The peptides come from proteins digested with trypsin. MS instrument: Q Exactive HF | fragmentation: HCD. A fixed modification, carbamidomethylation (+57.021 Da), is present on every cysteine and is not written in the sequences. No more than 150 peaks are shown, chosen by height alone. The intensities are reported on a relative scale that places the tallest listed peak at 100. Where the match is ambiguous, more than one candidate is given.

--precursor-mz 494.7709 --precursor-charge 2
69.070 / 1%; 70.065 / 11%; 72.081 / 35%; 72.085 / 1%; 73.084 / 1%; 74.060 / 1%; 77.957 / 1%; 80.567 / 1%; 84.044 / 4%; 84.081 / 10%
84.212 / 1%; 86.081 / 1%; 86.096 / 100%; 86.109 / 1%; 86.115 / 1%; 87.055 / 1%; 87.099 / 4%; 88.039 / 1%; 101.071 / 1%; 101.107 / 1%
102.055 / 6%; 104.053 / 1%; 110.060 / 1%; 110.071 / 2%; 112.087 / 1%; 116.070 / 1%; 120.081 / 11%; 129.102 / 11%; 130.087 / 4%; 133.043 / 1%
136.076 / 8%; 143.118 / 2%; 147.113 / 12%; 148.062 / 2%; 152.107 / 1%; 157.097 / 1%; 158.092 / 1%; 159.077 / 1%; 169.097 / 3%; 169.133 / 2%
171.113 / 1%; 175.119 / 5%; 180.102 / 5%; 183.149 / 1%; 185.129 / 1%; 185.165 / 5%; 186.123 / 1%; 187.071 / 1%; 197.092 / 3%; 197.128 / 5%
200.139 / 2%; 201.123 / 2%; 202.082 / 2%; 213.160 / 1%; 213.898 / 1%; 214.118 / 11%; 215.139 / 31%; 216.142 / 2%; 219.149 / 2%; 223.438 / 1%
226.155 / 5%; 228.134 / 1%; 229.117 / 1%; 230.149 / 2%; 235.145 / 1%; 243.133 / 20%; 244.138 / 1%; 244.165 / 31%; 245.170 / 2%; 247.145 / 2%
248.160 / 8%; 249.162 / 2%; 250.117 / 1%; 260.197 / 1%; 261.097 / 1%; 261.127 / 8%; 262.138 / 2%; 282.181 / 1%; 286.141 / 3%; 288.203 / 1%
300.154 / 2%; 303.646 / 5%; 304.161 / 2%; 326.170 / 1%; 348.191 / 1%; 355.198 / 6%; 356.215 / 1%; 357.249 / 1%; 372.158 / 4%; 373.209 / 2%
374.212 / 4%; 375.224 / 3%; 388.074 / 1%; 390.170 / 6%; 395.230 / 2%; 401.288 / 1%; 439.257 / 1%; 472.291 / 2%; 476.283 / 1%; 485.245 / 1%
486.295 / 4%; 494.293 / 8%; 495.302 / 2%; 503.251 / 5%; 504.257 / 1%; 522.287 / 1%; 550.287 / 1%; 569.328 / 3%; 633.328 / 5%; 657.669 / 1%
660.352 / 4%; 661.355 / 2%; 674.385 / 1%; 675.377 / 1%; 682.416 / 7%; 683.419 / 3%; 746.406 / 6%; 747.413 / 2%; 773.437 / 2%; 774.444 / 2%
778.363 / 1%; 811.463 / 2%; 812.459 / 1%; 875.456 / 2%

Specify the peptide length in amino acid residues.
Its length is 8 residues.

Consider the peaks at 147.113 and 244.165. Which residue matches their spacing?
The gap equals 97.052 and corresponds to proline (P), which has a residue mass of 97.053.

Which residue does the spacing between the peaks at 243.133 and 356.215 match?
The distance between the peaks is 113.082, which fits the residue mass of leucine or isoleucine (L/I), 113.084.

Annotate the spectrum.
147.113 is y1 +K; 244.165 is y2 +P; 373.209 is y3 +E; 486.295 is y4 +L; 633.328 is y5 +M[+15.9949]; 746.406 is y6 +I; 875.456 is y7 +E; 243.133 is b2 +LE; 356.215 is b3 +I; 503.251 is b4 +M[+15.9949]; 129.102 is y1-H2O; 130.087 is y1-NH3; 226.155 is y2-H2O; 355.198 is y3-H2O; 569.328 is y5-CH4SO; 682.416 is y6-CH4SO; 439.257 is b4-CH4SO; 485.245 is b4-H2O; 215.139 is a2; 261.127 is internal-IM[+15.9949]; 372.158 is internal-EIM[+15.9949]-H2O; 374.212 is internal-IM[+15.9949]L; 390.170 is internal-EIM[+15.9949]; 70.065 is Imm-P; 84.044 is Imm-E-H2O; 84.081 is Imm-K-NH3; 86.096 is Imm-L/I; 101.107 is Imm-K; 102.055 is Imm-E; 104.053 is Imm-M; 216.142 is a2+i; 244.138 is b2+i; 245.170 is y2+i; 504.257 is b4+i; 683.419 is y6-CH4SO+i; 747.413 is y6+i

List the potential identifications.
* LEIM[+15.9949]LEPK (99%)